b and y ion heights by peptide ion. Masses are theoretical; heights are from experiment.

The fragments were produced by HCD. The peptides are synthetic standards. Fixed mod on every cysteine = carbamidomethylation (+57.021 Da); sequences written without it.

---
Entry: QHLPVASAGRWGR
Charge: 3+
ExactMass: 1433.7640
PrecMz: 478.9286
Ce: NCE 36
data:
  175.119: 8  # y1
  232.140: 2  # y2
  266.125: 6  # b2
  316.175: 1  # y5^2
  351.693: 1  # y6^2
  379.209: 5  # b3
  395.209: 1  # y7^2
  418.220: 3  # y3
  430.728: 7  # y8^2
  431.233: 3  # b9^2
  480.262: 8  # y9^2
  528.789: 100  # y10^2
  585.331: 26  # y11^2
  631.342: 1  # y5
  702.379: 1  # y6
  789.411: 3  # y7
  860.449: 7  # y8
  861.458: 2  # b9
  959.517: 2  # y9

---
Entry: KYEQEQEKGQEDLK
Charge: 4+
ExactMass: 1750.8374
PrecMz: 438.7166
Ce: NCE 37
data:
  147.113: 75  # y1
  260.197: 100  # y2
  275.137: 24  # b4^2
  292.166: 49  # b2
  375.224: 15  # y3
  409.224: 5  # y7^2
  421.208: 20  # b3
  473.746: 3  # y8^2
  498.223: 3  # b12^3
  504.266: 11  # y4
  532.256: 12  # b8^2
  549.267: 6  # b4
  632.325: 5  # y5
  678.309: 6  # b5
  689.346: 40  # y6
  817.441: 9  # y7

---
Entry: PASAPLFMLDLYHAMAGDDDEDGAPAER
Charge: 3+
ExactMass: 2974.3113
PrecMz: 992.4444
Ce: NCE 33
data:
  169.097: 78  # b2
  175.119: 29  # y1
  256.129: 100  # b3
  327.166: 51  # b4
  424.219: 12  # b5
  472.251: 43  # y4
  600.310: 85  # y6
  684.372: 8  # b7
  715.337: 18  # y7
  828.831: 18  # y16^2
  844.380: 30  # y8
  959.406: 24  # y9
  1043.523: 11  # b10
  1074.433: 19  # y10
  1189.460: 12  # y11
  1246.482: 32  # y12
  1317.519: 43  # y13
  1325.083: 24  # y24^2
  1448.559: 32  # y14
  1519.597: 32  # y15
  1656.655: 19  # y16

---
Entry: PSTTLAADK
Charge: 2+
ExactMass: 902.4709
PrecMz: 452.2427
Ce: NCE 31
data:
  147.113: 16  # y1
  185.092: 28  # b2
  262.140: 16  # y2
  286.140: 3  # b3
  333.177: 17  # y3
  360.200: 1  # y7^2
  404.214: 24  # y4
  500.271: 3  # b5
  517.298: 17  # y5
  571.309: 3  # b6
  618.346: 25  # y6
  719.393: 52  # y7
  757.373: 2  # b8
  806.425: 100  # y8

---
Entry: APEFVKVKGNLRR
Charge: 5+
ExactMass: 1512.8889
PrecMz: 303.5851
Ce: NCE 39
data:
  166.114: 1  # y2^2
  169.097: 4  # b2
  175.119: 100  # y1
  222.656: 3  # y3^2
  279.677: 4  # y4^2
  298.140: 1  # b3
  308.188: 24  # y5^2
  324.214: 1  # y8^3
  331.220: 3  # y2
  372.235: 58  # y6^2
  395.233: 1  # b11^3
  421.770: 39  # y7^2
  444.304: 2  # y3
  485.817: 18  # y8^2
  535.351: 4  # y9^2
  558.347: 2  # y4
  615.369: 12  # y5
  743.464: 5  # y6
  842.532: 2  # y7

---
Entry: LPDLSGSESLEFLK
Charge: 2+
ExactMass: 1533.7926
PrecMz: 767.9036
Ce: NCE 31
data:
  147.113: 14  # y1
  211.144: 11  # b2
  260.197: 11  # y2
  326.171: 63  # b3
  407.265: 16  # y3
  439.255: 12  # b4
  526.287: 7  # b5
  536.308: 9  # y4
  548.780: 1  # y10^2
  583.309: 2  # b6
  605.322: 1  # y11^2
  649.392: 4  # y5
  670.341: 1  # b7
  711.362: 100  # y13^2
  736.424: 11  # y6
  799.383: 2  # b8
  865.467: 7  # y7
  886.415: 4  # b9
  952.499: 10  # y8
  999.499: 3  # b10
  1009.520: 44  # y9
  1096.552: 66  # y10
  1128.542: 8  # b11
  1209.636: 21  # y11
  1275.610: 5  # b12
  1324.663: 29  # y12
  1388.694: 1  # b13
  1421.716: 6  # y13

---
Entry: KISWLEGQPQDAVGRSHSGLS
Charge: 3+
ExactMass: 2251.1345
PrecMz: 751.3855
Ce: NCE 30
data:
  106.050: 9  # y1
  110.071: 43  # immonium H
  219.134: 13  # y2
  242.186: 35  # b2
  329.218: 13  # b3
  485.757: 17  # y10^2
  500.246: 10  # y5
  515.298: 13  # b4
  543.270: 12  # y11^2
  628.382: 24  # b5
  641.825: 14  # b11^2
  655.826: 100  # y13^2
  677.344: 18  # b12^2
  748.366: 14  # y15^2
  757.424: 24  # b6
  800.401: 60  # y8
  812.887: 27  # y16^2
  814.446: 10  # b7
  869.429: 26  # y17^2
  899.469: 34  # y9
  942.504: 80  # b8
  945.484: 26  # b17^2
  962.469: 19  # y18^2
  970.506: 53  # y10
  1005.985: 52  # y19^2
  1062.527: 16  # y20^2
  1085.533: 50  # y11
  1310.645: 43  # y13

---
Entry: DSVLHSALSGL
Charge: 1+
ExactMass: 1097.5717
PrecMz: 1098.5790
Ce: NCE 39
data:
  203.066: 28  # b2
  302.135: 100  # b3
  415.219: 23  # b4
  552.278: 73  # b5
  639.310: 63  # b6
  710.347: 20  # b7

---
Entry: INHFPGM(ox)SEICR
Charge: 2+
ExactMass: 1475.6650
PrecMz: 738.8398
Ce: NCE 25
data:
  175.119: 3  # y1
  365.193: 40  # b3
  512.262: 46  # b4
  556.747: 3  # y9^2
  577.276: 3  # y4
  625.276: 39  # y10^2
  664.308: 2  # y5
  682.298: 11  # y11^2
  868.365: 2  # y7
  965.418: 100  # y8
  1112.486: 22  # y9
  1249.545: 2  # y10

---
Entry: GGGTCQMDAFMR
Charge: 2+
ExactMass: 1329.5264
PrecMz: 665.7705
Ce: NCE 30
data:
  115.050: 2  # b2
  172.072: 4  # b3
  175.119: 32  # y1
  273.119: 16  # b4
  306.159: 24  # y2
  433.150: 7  # b5
  453.228: 30  # y3
  524.265: 50  # y4
  529.714: 29  # y8^2
  561.209: 3  # b6
  580.238: 8  # y9^2
  639.292: 79  # y5
  770.332: 100  # y6
  898.391: 81  # y7
  1058.422: 60  # y8

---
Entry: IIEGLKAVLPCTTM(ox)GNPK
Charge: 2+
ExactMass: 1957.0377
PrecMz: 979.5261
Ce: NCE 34
data:
  147.113: 10  # y1
  227.175: 38  # b2
  244.166: 44  # y2
  356.218: 7  # b3
  413.239: 60  # b4
  415.230: 12  # y4
  526.324: 23  # b5
  562.265: 6  # y5
  654.419: 9  # b6
  725.456: 49  # b7
  824.524: 40  # b8
  866.442: 8  # y16^2
  937.608: 33  # b9
  1021.444: 100  # y9
  1134.528: 37  # y10
  1233.597: 19  # y11
  1304.634: 30  # y12
  1432.729: 10  # y13